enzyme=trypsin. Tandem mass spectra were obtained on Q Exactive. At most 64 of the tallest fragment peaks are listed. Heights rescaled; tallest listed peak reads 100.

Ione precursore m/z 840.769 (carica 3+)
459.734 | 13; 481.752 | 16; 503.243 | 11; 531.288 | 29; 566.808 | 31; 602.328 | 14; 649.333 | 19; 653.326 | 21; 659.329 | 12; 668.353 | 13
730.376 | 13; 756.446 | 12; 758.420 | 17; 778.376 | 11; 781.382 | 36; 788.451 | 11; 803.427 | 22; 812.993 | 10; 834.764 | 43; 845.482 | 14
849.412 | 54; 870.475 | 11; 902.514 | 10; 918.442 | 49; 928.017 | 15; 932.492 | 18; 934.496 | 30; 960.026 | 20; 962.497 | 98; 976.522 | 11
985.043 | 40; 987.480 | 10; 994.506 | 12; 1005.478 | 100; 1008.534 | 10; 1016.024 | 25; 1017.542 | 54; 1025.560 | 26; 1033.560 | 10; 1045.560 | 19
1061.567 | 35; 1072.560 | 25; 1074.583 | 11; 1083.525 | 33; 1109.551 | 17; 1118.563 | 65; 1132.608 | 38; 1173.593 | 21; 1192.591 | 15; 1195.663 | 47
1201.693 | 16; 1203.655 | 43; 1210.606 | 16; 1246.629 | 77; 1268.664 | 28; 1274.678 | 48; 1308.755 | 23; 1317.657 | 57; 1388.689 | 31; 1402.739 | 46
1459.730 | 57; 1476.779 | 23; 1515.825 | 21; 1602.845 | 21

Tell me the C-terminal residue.
Arginine [R].

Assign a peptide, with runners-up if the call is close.
LRYTDEALVAAAQLSHQYISDR
Estimated probability: 99%
Runners-up: nothing close

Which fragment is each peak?
y5 653.326
y6 781.382
y7 918.442
y7++ 459.734
y8 1005.478
y8++ 503.243
y9 1118.563
y10 1246.629
y11 1317.657
y11++ 659.329
y12 1388.689
y13 1459.730
y13++ 730.376
b5 649.333
b6 778.376
b7 849.412
b8 962.497
b8++ 481.752
b9 1061.567
b9++ 531.288
b10 1132.608
b10++ 566.808
b11 1203.655
b11++ 602.328
b12 1274.678
b13 1402.739
b14 1515.825
b14++ 758.420
b15 1602.845
b17++ 934.496
b18++ 1016.024
b19++ 1072.560
b21++ 1173.593
y8-H2O 987.480
precursor-H2O+++ 834.764

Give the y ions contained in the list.
y5, y6, y7, y8, y9, y10, y11, y12 and y13.

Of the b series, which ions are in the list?
b5, b6, b7, b8, b9, b10, b11, b12, b13, b14, b15, b17, b18, b19 and b21.

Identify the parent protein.
Chaperone protein ClpC2, chloroplastic (CLPC2, Q9SXJ7), residues 479 to 500 (other genes whose proteins hold it: 3).